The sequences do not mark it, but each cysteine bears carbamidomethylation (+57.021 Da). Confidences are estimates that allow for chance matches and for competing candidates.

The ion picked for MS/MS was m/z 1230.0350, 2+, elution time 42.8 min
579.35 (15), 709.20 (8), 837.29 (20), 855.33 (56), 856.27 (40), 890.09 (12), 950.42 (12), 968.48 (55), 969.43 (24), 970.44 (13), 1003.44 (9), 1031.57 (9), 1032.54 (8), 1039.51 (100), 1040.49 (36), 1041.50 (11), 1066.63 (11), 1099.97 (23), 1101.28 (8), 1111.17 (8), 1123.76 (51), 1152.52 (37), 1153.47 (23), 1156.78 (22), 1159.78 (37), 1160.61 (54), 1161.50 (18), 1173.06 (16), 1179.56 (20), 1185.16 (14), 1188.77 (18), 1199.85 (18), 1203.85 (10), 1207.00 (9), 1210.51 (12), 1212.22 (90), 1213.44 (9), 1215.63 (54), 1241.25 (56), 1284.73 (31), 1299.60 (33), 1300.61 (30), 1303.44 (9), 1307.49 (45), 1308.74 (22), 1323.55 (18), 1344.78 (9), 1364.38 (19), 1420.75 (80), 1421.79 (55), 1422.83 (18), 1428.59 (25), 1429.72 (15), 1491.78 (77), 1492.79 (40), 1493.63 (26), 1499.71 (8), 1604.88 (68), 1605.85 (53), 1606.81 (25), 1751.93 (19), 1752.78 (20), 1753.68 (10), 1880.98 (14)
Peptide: FPAIAAEMEAEFLALM[Oxidation]EGSGDDE - 0.90
Modifications: oxidation on M16
Molecular formula: C106H159N23O40S2
Calculated monoisotopic mass: 2458.0556 Da
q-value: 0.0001
Observed mass: 2458.055 Da
Order not shown by the fragments: F1-E9, G18-E23
Explained peaks: 579.35 [y6+] | 837.29 [y8-H2O+] | 855.33 [y8+] | 950.42 [y9-H2O+] | 968.48 [y9+] | 969.43 [y9+ isotope] | 1031.57 [b10+] | 1039.51 [y10+] | 1040.49 [y10+ isotope] | 1152.52 [y11+] | 1153.47 [y11+ isotope] | 1160.61 [b11+] | 1161.50 [b11+ isotope] | 1299.60 [y12+] | 1300.61 [y12+ isotope] | 1420.75 [b13+] | 1421.79 [b13+ isotope] | 1428.59 [y13+] | 1429.72 [y13+ isotope] | 1491.78 [b14+] | 1492.79 [b14+ isotope] | 1499.71 [y14+] | 1604.88 [b15+] | 1605.85 [b15+ isotope] | 1751.93 [b16+] | 1752.78 [b16+ isotope] | 1880.98 [b17+]

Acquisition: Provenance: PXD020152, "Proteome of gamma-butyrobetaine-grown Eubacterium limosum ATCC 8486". Species sampled: Eubacterium limosum. Experimental condition: strain: ATCC 8486; genome: CP019962.1; material: cells; treatment: gamma-butyrobetaine as growth substrate; dose: 50 mM; medium: defined anaerobic low salt medium. The sample was digested using trypsin. MS used: Orbitrap Fusion. MS2 resolution: low (0.5 m/z tolerance).